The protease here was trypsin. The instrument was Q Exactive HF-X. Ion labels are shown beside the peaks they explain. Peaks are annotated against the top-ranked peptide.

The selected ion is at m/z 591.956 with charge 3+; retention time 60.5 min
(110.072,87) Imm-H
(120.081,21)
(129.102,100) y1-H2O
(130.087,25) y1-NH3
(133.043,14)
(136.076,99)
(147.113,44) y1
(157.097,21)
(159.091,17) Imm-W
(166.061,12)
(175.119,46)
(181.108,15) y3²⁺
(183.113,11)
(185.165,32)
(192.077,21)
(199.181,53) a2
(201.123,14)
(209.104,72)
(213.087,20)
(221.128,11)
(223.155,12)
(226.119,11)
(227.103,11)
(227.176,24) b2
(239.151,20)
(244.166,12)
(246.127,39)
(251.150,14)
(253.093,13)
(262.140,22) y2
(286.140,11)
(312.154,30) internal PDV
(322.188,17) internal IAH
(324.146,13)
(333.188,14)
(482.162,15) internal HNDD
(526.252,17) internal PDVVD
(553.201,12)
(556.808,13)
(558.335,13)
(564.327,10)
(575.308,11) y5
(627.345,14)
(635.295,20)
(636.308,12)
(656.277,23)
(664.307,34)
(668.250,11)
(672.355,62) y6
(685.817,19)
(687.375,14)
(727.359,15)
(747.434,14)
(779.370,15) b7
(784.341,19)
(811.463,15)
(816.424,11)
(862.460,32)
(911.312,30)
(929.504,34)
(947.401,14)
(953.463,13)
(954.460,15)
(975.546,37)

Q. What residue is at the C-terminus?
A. K, lysine.

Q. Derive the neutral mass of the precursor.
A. 1772.846 Da, calculated as (m/z − 1.00728) × 3.

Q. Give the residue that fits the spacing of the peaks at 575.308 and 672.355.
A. The peaks are 97.047 apart, matching proline (P) with residue mass 97.053.

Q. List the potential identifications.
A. IIAHNDDWHPDVVDK (99%)
Further peaks fit a co-eluting peptide: VRLEELAQAR/2 at m/z 592.84, with y1 175.119, y5 558.335, b5 627.345, y6 687.375, b7 811.463, y7 816.424, y8 929.504